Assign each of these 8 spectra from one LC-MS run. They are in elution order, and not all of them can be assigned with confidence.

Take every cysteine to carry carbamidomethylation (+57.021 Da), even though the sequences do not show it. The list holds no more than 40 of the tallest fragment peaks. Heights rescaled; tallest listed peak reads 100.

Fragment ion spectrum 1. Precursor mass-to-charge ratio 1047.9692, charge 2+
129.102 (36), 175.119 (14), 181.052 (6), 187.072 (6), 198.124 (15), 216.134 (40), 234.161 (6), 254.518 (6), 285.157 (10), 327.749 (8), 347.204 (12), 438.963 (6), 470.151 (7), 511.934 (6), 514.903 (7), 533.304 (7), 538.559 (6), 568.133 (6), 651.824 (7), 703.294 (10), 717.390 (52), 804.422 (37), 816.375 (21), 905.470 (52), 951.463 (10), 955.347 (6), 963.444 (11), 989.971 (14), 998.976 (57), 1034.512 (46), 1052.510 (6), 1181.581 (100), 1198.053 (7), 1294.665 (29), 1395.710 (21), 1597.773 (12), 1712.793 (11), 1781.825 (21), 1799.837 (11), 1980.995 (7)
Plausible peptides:
1. SKS[Phospho]DSDTLFETSPSSVATR (75%)
2. S[Phospho]KSDSDTLFETSPSSVATR (20%)
The site of the modification is ambiguous.
Ions assigned, taking the likeliest candidate:
129.102 36 unassigned
175.119 14 y1
181.052 6 unassigned
187.072 6 unassigned
198.124 15 b2-H2O
216.134 40 b2
234.161 6 unassigned
254.518 6 unassigned
285.157 10 b3-H3PO4
327.749 8 unassigned
347.204 12 y3
438.963 6 unassigned
470.151 7 unassigned
511.934 6 unassigned
514.903 7 unassigned
533.304 7 y5
538.559 6 unassigned
568.133 6 unassigned
651.824 7 unassigned
703.294 10 b7-H3PO4
717.390 52 y7
804.422 37 y8
816.375 21 b8-H3PO4
905.470 52 y9
951.463 10 unassigned
955.347 6 unassigned
963.444 11 b9-H3PO4
989.971 14 unassigned
998.976 57 p-H3PO4 2+
1034.512 46 y10
1052.510 6 unassigned
1181.581 100 y11
1198.053 7 unassigned
1294.665 29 y12
1395.710 21 y13
1597.773 12 y15
1712.793 11 y16
1781.825 21 y17-H3PO4
1799.837 11 unassigned
1980.995 7 unassigned

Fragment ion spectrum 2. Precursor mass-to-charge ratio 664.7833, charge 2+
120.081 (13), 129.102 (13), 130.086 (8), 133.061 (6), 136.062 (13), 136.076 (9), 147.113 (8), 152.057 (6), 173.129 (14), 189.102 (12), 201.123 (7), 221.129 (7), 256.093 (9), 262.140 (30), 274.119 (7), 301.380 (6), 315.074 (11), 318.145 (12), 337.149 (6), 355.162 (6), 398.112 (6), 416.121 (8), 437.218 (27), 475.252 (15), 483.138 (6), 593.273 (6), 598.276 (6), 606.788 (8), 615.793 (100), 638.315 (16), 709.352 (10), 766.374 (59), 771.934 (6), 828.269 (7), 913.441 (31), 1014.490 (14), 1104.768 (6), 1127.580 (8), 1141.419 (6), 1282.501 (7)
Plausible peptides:
1. S[Phospho]FTFGAYGGVDK (99%)
Ions assigned:
120.081 13 Imm-F
129.102 13 y1-H2O
130.086 8 y1-NH3
133.061 6 unassigned
136.062 13 unassigned
136.076 9 Imm-Y
147.113 8 y1
152.057 6 unassigned
173.129 14 unassigned
189.102 12 unassigned
201.123 7 unassigned
221.129 7 unassigned
256.093 9 unassigned
262.140 30 y2
274.119 7 unassigned
301.380 6 unassigned
315.074 11 b2
318.145 12 b3-H3PO4
337.149 6 unassigned
355.162 6 unassigned
398.112 6 b3-H2O
416.121 8 b3
437.218 27 unassigned
475.252 15 y5
483.138 6 unassigned
593.273 6 b6-H3PO4
598.276 6 unassigned
606.788 8 unassigned
615.793 100 p-H3PO4 2+
638.315 16 y6
709.352 10 y7
766.374 59 y8
771.934 6 unassigned
828.269 7 unassigned
913.441 31 y9
1014.490 14 y10
1104.768 6 unassigned
1127.580 8 unassigned
1141.419 6 unassigned
1282.501 7 unassigned

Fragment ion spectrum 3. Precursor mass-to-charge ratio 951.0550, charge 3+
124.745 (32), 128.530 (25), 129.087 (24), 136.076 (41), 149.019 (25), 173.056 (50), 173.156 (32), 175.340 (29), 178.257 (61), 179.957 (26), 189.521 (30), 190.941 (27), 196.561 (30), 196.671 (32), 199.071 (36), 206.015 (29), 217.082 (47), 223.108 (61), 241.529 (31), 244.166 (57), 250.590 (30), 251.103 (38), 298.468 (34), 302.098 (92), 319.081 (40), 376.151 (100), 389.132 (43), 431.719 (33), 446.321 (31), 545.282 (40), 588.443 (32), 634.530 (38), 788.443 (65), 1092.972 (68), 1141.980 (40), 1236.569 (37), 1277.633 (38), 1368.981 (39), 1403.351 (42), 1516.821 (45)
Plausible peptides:
1. DGESYDPYDFSEAETQMPQVHT[Phospho]PK (90%)
Ions assigned:
124.745 32 unassigned
128.530 25 unassigned
129.087 24 unassigned
136.076 41 Imm-Y
149.019 25 unassigned
173.056 50 b2
173.156 32 unassigned
175.340 29 unassigned
178.257 61 unassigned
179.957 26 unassigned
189.521 30 unassigned
190.941 27 unassigned
196.561 30 unassigned
196.671 32 unassigned
199.071 36 unassigned
206.015 29 unassigned
217.082 47 unassigned
223.108 61 unassigned
241.529 31 unassigned
244.166 57 y2
250.590 30 unassigned
251.103 38 unassigned
298.468 34 unassigned
302.098 92 b3
319.081 40 unassigned
376.151 100 internal YDP
389.132 43 b4
431.719 33 unassigned
446.321 31 unassigned
545.282 40 unassigned
588.443 32 unassigned
634.530 38 unassigned
788.443 65 y7-H3PO4
1092.972 68 y18 2+
1141.980 40 y19-NH3 2+
1236.569 37 unassigned
1277.633 38 y11-H3PO4
1368.981 39 unassigned
1403.351 42 unassigned
1516.821 45 unassigned

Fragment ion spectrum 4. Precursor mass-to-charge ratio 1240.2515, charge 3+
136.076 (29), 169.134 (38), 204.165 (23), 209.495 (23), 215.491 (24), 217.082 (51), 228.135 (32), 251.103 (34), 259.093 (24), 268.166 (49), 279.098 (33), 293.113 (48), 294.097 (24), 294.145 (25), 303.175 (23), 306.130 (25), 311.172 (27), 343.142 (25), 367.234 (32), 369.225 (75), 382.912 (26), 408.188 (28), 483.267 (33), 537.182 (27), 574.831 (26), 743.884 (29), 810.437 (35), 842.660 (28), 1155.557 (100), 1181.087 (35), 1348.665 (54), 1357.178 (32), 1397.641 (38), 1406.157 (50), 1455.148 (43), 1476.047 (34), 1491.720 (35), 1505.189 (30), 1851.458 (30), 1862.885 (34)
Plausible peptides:
1. DTLNPVAVPVSS[Phospho]PTATKPSPANTAS[Phospho]PCTSNINPPR (30%)
2. DTLNPVAVPVSS[Phospho]PTATKPS[Phospho]PANTASPCTSNINPPR (10%)
3. DTLNPVAVPVS[Phospho]SPTATKPSPANTAS[Phospho]PCTSNINPPR (5%)
4. DTLNPVAVPVSS[Phospho]PTATKPSPANT[Phospho]ASPCTSNINPPR (5%)
5. something else (50%)
The site of the modification is ambiguous.
Ions assigned, taking the likeliest candidate:
136.076 29 unassigned
169.134 38 unassigned
204.165 23 unassigned
209.495 23 unassigned
215.491 24 unassigned
217.082 51 b2
228.135 32 unassigned
251.103 34 unassigned
259.093 24 unassigned
268.166 49 internal PVA
279.098 33 unassigned
293.113 48 unassigned
294.097 24 unassigned
294.145 25 unassigned
303.175 23 unassigned
306.130 25 unassigned
311.172 27 internal NPV
343.142 25 unassigned
367.234 32 internal PVAV
369.225 75 y3
382.912 26 unassigned
408.188 28 unassigned
483.267 33 y4
537.182 27 unassigned
574.831 26 unassigned
743.884 29 unassigned
810.437 35 b8
842.660 28 unassigned
1155.557 100 y10
1181.087 35 y23-H3PO4 2+
1348.665 54 unassigned
1357.178 32 unassigned
1397.641 38 unassigned
1406.157 50 y27-H3PO4 2+
1455.148 43 y27 2+
1476.047 34 unassigned
1491.720 35 unassigned
1505.189 30 unassigned
1851.458 30 unassigned
1862.885 34 y18-H3PO4

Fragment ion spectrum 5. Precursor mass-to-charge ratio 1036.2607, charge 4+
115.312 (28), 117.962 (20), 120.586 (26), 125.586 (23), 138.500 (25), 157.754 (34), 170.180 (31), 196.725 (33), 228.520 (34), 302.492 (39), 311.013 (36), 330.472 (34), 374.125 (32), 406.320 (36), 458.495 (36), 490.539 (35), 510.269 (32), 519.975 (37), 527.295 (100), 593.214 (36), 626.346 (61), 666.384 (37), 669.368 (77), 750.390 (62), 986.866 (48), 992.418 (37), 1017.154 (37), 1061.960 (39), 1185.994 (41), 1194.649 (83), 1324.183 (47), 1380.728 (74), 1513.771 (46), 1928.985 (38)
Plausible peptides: unknown

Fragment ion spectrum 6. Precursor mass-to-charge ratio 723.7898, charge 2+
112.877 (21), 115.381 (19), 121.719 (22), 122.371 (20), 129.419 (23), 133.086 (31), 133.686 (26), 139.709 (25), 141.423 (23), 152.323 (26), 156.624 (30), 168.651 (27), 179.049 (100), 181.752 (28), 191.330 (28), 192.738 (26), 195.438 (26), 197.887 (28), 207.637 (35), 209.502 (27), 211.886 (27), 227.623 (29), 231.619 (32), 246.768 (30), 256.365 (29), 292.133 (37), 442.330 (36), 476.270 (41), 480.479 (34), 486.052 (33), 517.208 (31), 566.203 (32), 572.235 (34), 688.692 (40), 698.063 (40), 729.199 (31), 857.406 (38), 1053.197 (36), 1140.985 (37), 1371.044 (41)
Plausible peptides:
1. TETS[Phospho]DDEALLLC (70%)
2. TET[Phospho]SDDEALLLC (15%)
3. something else (15%)
The site of the modification is ambiguous.
Ions assigned, taking the likeliest candidate:
112.877 21 unassigned
115.381 19 unassigned
121.719 22 unassigned
122.371 20 unassigned
129.419 23 unassigned
133.086 31 unassigned
133.686 26 unassigned
139.709 25 unassigned
141.423 23 unassigned
152.323 26 unassigned
156.624 30 unassigned
168.651 27 unassigned
179.049 100 y1
181.752 28 unassigned
191.330 28 unassigned
192.738 26 unassigned
195.438 26 unassigned
197.887 28 unassigned
207.637 35 unassigned
209.502 27 unassigned
211.886 27 unassigned
227.623 29 unassigned
231.619 32 unassigned
246.768 30 unassigned
256.365 29 unassigned
292.133 37 y2
442.330 36 unassigned
476.270 41 unassigned
480.479 34 unassigned
486.052 33 unassigned
517.208 31 unassigned
566.203 32 unassigned
572.235 34 unassigned
688.692 40 unassigned
698.063 40 unassigned
729.199 31 b6
857.406 38 unassigned
1053.197 36 unassigned
1140.985 37 unassigned
1371.044 41 unassigned

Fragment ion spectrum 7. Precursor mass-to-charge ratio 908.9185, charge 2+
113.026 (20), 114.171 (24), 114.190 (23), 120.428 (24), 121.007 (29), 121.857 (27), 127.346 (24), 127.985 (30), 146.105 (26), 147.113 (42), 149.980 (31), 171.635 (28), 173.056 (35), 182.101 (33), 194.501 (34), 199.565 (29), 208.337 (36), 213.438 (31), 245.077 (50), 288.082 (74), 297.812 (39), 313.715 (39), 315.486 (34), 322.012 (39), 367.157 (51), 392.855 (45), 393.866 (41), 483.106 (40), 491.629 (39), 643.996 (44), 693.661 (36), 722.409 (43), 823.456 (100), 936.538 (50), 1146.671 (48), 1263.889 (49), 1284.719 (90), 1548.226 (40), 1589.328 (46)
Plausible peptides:
1. DGDESS[Phospho]PILTSFELVK (70%)
2. DGDES[Phospho]SPILTSFELVK (15%)
The site of the modification is ambiguous.
Ions assigned, taking the likeliest candidate:
113.026 20 unassigned
114.171 24 unassigned
114.190 23 unassigned
120.428 24 unassigned
121.007 29 unassigned
121.857 27 unassigned
127.346 24 unassigned
127.985 30 unassigned
146.105 26 unassigned
147.113 42 y1
149.980 31 unassigned
171.635 28 unassigned
173.056 35 b2
182.101 33 unassigned
194.501 34 unassigned
199.565 29 unassigned
208.337 36 unassigned
213.438 31 unassigned
245.077 50 unassigned
288.082 74 b3
297.812 39 unassigned
313.715 39 unassigned
315.486 34 unassigned
322.012 39 unassigned
367.157 51 unassigned
392.855 45 unassigned
393.866 41 unassigned
483.106 40 unassigned
491.629 39 unassigned
643.996 44 unassigned
693.661 36 unassigned
722.409 43 y6
823.456 100 y7
936.538 50 y8
1146.671 48 y10
1263.889 49 unassigned
1284.719 90 unassigned
1548.226 40 unassigned
1589.328 46 unassigned

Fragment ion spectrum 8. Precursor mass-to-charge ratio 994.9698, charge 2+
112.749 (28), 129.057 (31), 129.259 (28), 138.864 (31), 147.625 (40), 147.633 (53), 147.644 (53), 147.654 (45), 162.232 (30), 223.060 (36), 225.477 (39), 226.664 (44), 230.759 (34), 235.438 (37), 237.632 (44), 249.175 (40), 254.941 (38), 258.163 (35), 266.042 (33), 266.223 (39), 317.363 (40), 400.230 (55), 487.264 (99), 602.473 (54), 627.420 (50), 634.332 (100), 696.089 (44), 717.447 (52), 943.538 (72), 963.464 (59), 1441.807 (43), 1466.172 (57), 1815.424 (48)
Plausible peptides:
1. GLS[Phospho]LGSAVNS[Phospho]PVLFSPAGR (30%)
2. GLSLGS[Phospho]AVNS[Phospho]PVLFSPAGR (20%)
3. GLS[Phospho]LGS[Phospho]AVNSPVLFSPAGR (10%)
4. something else (40%)
The site of the modification is ambiguous.
Ions assigned, taking the likeliest candidate:
112.749 28 unassigned
129.057 31 unassigned
129.259 28 unassigned
138.864 31 unassigned
147.625 40 unassigned
147.633 53 unassigned
147.644 53 unassigned
147.654 45 unassigned
162.232 30 unassigned
223.060 36 unassigned
225.477 39 unassigned
226.664 44 unassigned
230.759 34 unassigned
235.438 37 unassigned
237.632 44 unassigned
249.175 40 unassigned
254.941 38 unassigned
258.163 35 unassigned
266.042 33 unassigned
266.223 39 unassigned
317.363 40 unassigned
400.230 55 y4
487.264 99 y5
602.473 54 unassigned
627.420 50 unassigned
634.332 100 y6
696.089 44 unassigned
717.447 52 unassigned
943.538 72 y9
963.464 59 unassigned
1441.807 43 unassigned
1466.172 57 unassigned
1815.424 48 unassigned

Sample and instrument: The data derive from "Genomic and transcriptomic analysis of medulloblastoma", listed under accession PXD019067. The sample was prepared from Mus musculus. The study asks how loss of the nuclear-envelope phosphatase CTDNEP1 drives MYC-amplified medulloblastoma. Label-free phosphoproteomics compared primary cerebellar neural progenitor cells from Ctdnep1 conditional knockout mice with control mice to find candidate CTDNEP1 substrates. Conditions of this sample: material: cerebellar neural progenitor cells (primary culture); extract: phosphopeptides. The digest was prepared with trypsin. The experiment used LTQ Orbitrap Elite as its mass spectrometer.